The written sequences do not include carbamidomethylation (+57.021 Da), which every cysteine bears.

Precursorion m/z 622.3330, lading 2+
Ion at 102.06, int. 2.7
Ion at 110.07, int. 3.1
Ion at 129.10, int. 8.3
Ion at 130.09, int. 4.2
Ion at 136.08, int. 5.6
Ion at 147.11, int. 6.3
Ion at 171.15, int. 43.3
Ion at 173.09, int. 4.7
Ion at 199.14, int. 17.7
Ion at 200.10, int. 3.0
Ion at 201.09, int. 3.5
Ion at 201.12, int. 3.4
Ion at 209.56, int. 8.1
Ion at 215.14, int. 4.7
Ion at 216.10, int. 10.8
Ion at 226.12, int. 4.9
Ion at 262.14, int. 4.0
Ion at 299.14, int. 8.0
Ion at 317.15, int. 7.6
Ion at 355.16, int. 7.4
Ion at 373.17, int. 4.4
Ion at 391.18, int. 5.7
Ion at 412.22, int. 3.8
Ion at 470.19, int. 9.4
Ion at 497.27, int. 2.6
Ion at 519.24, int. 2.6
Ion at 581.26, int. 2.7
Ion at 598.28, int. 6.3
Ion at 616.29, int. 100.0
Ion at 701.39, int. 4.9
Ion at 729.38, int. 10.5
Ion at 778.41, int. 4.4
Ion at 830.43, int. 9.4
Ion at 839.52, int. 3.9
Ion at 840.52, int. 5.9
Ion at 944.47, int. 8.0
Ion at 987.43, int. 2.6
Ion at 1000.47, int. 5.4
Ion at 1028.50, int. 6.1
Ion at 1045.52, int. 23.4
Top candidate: VVTNTIPQEDK
P(correct): 0.99
Mods: none
Molecular formula: C53H90N14O20
Monoisotopic mass: 1242.6456 Da
Error: +4.7 ppm
Matched intensity: 84%
Bonds covered: 9 of 10
Observed mass: 1242.651 Da
Residues the ladder does not order: none
Fragment ions: 147.11 y(1), 262.14 y(2), 391.18 y(3), 519.24 y(4), 616.29 y(5), 729.38 y(6), 830.43 y(7), 944.47 y(8), 1045.52 y(9), 199.14 b(2), 129.10 y(1)-H2O, 130.09 y(1)-NH3, 373.17 y(3)-H2O, 598.28 y(5)-H2O, 1028.50 y(9)-NH3, 497.27 b(5)-H2O, 171.15 a(2), 201.12 int. VT, 215.14 int. TI, 216.10 int. TN, 226.12 int. PQ, 299.14 int. TNT-H2O, 317.15 int. TNT, 355.16 int. PQE, 470.19 int. PQED, 102.06 imm E

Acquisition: Taxon: Homo sapiens. Fragmented using HCD.